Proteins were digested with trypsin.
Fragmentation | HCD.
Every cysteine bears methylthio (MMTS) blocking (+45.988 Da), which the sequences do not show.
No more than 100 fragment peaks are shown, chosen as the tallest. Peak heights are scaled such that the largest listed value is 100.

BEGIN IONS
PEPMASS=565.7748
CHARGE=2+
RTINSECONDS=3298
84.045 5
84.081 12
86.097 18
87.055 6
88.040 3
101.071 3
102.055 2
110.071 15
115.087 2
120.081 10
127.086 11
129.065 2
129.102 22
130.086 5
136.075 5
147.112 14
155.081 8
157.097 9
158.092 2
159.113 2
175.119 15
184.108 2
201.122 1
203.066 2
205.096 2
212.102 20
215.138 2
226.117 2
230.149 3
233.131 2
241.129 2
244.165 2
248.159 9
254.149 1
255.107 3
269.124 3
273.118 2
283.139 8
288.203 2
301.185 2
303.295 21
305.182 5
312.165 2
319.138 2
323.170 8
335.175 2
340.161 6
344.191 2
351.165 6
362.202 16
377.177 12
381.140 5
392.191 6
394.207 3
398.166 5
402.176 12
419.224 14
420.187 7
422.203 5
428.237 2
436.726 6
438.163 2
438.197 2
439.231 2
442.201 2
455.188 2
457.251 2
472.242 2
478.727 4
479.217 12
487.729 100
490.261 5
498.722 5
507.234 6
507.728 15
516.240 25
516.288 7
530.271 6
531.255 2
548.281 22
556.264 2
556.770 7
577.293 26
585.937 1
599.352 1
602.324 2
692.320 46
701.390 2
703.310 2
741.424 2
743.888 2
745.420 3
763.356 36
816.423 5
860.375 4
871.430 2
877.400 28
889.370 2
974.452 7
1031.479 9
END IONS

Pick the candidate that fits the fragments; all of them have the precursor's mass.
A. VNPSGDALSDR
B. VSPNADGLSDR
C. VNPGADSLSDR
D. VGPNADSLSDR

Option D. b and y ions matched to peaks: 5 for A, 5 for B, 9 for C and 14 for D.

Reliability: 0.99
Identified fragments: 86.097 imm L/I, 87.055 imm N, 88.040 imm D, 127.086 int GP-CO, 129.102 a2+, 155.081 int GP, 157.097 b2+, 158.092 y1-NH3+, 175.119 y1+, 184.108 int PN-CO, 201.122 int SL, 203.066 int DS, 212.102 int PN, 254.149 b3+, 269.124 int GPN, 273.118 y2-NH3+, 283.139 int PNA, 340.161 int GPNA, 351.165 b4-NH3+, 377.177 y3+, 398.166 int PNAD, 422.203 b5-NH3+, 439.231 b5+, 478.727 y9-H2O++, 479.217 y9-NH3++, 487.729 y9++, 490.261 y4+, 507.234 y10-H2O++, 507.728 y10-NH3++, 516.240 y10++, 556.770 precursor-H2O++, 577.293 y5+, 692.320 y6+, 763.356 y7+, 860.375 y8-NH3+, 877.400 y8+, 974.452 y9+, 1031.479 y10+